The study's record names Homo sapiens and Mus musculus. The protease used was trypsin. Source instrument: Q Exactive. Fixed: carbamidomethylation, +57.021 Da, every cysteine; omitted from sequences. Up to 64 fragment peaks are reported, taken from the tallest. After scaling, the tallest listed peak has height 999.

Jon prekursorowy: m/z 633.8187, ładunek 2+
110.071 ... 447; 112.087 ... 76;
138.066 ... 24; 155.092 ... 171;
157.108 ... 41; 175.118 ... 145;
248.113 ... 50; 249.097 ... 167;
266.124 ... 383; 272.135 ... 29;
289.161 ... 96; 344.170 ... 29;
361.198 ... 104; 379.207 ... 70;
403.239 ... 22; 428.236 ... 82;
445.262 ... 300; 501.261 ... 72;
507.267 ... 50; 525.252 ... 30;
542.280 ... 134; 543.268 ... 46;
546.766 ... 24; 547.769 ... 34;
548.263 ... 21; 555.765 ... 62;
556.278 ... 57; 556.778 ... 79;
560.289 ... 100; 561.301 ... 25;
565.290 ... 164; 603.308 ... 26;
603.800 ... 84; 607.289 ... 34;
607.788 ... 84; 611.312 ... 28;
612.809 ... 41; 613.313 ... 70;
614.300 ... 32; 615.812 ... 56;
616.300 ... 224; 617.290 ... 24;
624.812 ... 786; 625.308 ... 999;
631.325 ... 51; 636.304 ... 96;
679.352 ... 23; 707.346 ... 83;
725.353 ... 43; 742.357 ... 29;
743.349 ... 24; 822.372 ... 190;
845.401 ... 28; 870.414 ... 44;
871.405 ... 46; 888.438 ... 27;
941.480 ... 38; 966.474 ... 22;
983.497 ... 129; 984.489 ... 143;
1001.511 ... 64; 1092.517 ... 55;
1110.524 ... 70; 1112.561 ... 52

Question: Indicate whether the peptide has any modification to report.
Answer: Yes. The peptide carries the following: deamidation on N7.

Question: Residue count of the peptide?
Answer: 10 residues.

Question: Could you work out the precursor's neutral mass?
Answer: The calculation (m/z − 1.00728) × 2 returns 1265.623 Da.

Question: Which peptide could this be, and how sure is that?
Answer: HQLQEAN[Deamidated]RNR (prob. 99%)

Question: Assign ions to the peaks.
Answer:
- 110.07: imm H
- 112.09: imm R-NH3
- 157.11: y1-H2O+
- 175.12: y1+
- 248.11: b2-H2O+
- 249.10: b2-NH3+
- 266.12: b2+
- 272.14: y2-NH3+
- 289.16: y2+
- 361.20: b3-H2O+
- 379.21: b3+
- 428.24: y3-NH3+
- 445.26: y3+
- 501.26: y8++
- 507.27: b4+
- 542.28: y4-H2O+
- 543.27: y4-NH3+
- 546.77: b9++
- 556.28: y9-H2O++
- 556.78: y9-NH3++
- 560.29: y4+
- 565.29: y9++
- 614.30: y5-NH3+
- 624.81: precursor-H2O++
- 625.31: precursor-NH3++
- 631.33: y5+
- 636.30: b5+
- 679.35: a6+
- 707.35: b6+
- 742.36: y6-H2O+
- 743.35: y6-NH3+
- 822.37: b7+
- 870.41: y7-H2O+
- 871.41: y7-NH3+
- 983.50: y8-H2O+
- 984.49: y8-NH3+
- 1001.51: y8+
- 1092.52: b9+

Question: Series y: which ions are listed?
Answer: y1, y2, y3, y4, y5, y8 and y9.

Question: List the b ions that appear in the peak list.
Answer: b2, b3, b4, b5, b6, b7 and b9.

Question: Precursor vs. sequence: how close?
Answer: The mass error is +0.3 ppm, as the calculated m/z is 633.8185.